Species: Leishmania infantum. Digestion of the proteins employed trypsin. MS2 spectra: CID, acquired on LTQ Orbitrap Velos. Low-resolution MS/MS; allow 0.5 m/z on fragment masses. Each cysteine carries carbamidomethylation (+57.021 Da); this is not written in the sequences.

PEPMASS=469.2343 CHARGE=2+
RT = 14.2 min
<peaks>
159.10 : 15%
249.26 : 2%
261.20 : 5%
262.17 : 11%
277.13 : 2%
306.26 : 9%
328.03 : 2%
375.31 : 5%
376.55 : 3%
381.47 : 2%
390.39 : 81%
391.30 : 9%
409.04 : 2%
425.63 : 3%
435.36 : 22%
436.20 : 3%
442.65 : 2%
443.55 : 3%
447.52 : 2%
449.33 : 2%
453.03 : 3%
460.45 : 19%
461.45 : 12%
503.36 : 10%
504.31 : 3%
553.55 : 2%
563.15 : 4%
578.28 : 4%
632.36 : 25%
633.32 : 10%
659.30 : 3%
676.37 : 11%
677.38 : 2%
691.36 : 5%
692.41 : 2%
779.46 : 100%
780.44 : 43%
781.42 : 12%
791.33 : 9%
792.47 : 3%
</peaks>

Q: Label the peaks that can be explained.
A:
y2+: 262.17
y3+: 375.31
y4+: 503.36
y5+: 632.36
y6+: 779.46
y6++: 390.39
b2+: 159.10
b3+: 306.26
b4+: 435.36
b5+: 563.15
b6+: 676.37
b7+: 791.33
b6-NH3+: 659.30
prec-H2O++: 460.45
b4+ isotope: 436.20
y4+ isotope: 504.31
y5+ isotope: 633.32
b6+ isotope: 677.38
y6+ isotope: 780.44
b7+ isotope: 792.47

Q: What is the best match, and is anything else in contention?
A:
* SAFEQLDK (confidence 0.99)

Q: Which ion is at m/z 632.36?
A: m/z 632.36, ion y5+, the last 5 residues (EQLDK), charge 1+.

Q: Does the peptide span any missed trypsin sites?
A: Zero.